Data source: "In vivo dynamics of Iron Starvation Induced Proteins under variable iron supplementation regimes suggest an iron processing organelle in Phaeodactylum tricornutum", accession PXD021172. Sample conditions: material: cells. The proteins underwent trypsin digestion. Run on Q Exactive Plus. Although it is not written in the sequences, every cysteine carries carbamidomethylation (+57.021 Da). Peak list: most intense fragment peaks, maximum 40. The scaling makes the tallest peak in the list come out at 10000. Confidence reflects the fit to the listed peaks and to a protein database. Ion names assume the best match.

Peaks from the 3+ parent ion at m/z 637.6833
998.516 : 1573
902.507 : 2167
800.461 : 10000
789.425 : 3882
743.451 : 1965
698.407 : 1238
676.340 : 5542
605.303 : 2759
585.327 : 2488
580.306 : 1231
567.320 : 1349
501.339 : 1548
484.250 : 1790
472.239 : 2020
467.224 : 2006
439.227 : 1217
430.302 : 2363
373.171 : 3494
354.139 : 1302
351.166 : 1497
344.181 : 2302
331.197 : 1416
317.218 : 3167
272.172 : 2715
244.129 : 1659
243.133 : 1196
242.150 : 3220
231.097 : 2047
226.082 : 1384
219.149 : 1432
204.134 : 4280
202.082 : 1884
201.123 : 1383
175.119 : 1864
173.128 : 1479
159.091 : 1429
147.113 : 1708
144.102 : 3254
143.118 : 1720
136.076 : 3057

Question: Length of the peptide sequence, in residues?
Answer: A total of 19 residues.

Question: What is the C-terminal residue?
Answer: K = lysine.

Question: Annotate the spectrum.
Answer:
y1 +K 147.113
y2 +G 204.134
y3 +L 317.218
y4 +L 430.302
y5 +A 501.339
y9 800.461
b2 +IQ 242.150
b4 +TE 472.239
b5 +L 585.327
b6 +I 698.407
b9 +ENG 998.516
int TEL 344.181

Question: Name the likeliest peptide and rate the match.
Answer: IQTELIENGLGGNAALLGK
Confidence: 90%

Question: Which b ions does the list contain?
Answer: b2, b4, b5, b6 and b9.

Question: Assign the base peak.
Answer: The peak at m/z 800.461 is y9: the last 9 residues (GGNAALLGK), charge 1+.